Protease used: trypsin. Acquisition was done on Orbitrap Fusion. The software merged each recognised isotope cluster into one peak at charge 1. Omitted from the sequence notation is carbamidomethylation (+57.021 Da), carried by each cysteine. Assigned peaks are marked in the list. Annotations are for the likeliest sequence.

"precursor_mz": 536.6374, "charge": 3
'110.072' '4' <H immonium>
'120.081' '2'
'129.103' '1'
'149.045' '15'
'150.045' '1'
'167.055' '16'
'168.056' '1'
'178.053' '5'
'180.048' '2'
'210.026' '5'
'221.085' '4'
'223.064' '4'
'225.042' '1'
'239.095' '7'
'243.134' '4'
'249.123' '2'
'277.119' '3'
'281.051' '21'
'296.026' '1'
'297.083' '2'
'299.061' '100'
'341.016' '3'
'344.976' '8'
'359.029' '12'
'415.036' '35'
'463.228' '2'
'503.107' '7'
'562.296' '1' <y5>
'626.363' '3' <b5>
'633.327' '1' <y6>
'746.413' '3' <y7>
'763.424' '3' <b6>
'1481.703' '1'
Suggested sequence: RLENLHVLAASQTR
Probability correct: 90%
Modified residues: none
Monoisotopic mass: 1606.8903 Da
Matched intensity: 5%
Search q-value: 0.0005
Measured neutral mass: 1606.890 Da
Stretches of unproven order: R1-L5, A10-R14